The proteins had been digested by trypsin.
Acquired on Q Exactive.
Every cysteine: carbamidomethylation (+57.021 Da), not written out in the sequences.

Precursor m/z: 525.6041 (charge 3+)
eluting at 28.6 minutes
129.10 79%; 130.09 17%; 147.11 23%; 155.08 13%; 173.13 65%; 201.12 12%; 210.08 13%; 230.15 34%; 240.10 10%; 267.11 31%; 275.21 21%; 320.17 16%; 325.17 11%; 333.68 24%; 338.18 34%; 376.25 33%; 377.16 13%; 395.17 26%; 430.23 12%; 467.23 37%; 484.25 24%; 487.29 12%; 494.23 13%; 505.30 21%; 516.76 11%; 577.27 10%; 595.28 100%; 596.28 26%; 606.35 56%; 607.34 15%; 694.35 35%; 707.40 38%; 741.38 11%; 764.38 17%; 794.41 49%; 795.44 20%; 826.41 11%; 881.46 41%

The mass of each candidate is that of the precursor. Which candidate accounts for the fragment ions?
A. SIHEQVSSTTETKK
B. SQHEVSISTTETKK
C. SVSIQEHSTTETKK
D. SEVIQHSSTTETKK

It's A: SIHEQVSSTTETKK.

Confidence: confident
Identified fragments:
mz,ion
129.10,y(1)-H2O+
130.09,y(1)-NH3+
147.11,y(1)+
173.13,a(2)+
201.12,b(2)+
230.15,int(TK)
267.11,int(HE)
275.21,y(2)+
320.17,b(3)-H2O+
338.18,b(3)+
376.25,y(3)+
377.16,int(HEQ-H2O)
395.17,int(HEQ)
467.23,b(4)+
487.29,y(4)-H2O+
505.30,y(4)+
577.27,b(5)-H2O+
595.28,b(5)+
606.35,y(5)+
694.35,b(6)+
707.40,y(6)+
794.41,y(7)+
881.46,y(8)+